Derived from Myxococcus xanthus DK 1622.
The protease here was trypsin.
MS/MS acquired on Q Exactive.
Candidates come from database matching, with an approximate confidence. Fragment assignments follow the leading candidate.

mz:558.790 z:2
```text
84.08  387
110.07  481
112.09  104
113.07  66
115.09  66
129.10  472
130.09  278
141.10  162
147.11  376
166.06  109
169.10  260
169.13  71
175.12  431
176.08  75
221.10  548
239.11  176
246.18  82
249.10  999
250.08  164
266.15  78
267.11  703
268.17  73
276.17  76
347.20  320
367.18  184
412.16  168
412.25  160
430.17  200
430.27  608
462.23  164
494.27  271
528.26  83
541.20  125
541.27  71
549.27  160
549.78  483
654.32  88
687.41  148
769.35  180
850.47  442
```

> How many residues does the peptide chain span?
Residues: 9.

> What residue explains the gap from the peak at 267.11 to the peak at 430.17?
Spacing 163.06 -> tyrosine (Y), residue mass 163.06.

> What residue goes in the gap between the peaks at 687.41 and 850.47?
The two peaks differ by 163.06; this matches tyrosine (Y), residue mass 163.06.

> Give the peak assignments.
y1 at 147.11, y2 at 246.18, y4 at 430.27, y6 at 687.41, y7 at 850.47, y8²⁺ at 494.27, b2 at 267.11, b3 at 430.17, y1-H2O at 129.10, y1-NH3 at 130.09, y4-H2O at 412.25, b2-H2O at 249.10, b3-H2O at 412.16, a2 at 239.11, precursor-H2O²⁺ at 549.78, immonium K-NH3 at 84.08, immonium H at 110.07

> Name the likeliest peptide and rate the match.
EHYEKPSVK (99%)

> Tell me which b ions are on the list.
b2 and b3.

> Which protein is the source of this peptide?
Small ribosomal subunit protein bS21 (rpsU, Q1D1W9), residues 36 to 44.

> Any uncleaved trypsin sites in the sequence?
The peptide contains none.

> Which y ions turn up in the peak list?
y1, y2, y4, y6, y7 and y8.